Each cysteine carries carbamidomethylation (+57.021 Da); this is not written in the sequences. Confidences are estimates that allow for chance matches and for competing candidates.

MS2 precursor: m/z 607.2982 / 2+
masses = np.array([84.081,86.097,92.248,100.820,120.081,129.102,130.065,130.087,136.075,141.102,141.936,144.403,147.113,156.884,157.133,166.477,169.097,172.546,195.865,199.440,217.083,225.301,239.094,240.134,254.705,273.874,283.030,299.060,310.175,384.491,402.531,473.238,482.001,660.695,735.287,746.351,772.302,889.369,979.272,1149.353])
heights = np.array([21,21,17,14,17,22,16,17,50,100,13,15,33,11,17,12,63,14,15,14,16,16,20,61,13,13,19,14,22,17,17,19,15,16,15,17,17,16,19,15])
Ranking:
  PAAIDWSYYK (confident)
PTMs: none; Molecular formula: C59H80N12O16; Intensity explained: 51%; Bonds covered: 6 of 9; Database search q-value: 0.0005; Stretches of unproven order: P1-A2, I4-D5, W6-S7
Marked peaks:
ion	m/z
K-NH3 immonium	84.081
L/I immonium	86.097
y1-H2O+	129.102
y1-NH3+	130.087
Y immonium	136.075
a2+	141.102
y1+	147.113
b2+	169.097
b3+	240.134
y2+	310.175
y3+	473.238
y5+	746.351

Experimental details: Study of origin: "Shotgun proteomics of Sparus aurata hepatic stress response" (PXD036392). The analysed material came from Sparus aurata. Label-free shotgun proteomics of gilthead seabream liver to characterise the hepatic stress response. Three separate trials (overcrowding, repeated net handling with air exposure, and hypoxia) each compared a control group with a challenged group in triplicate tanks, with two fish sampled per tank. Experimental condition: material: liver; trial: overcrowding; time: 54 days. Peptides were generated by digestion with trypsin. Instrument = Q Exactive.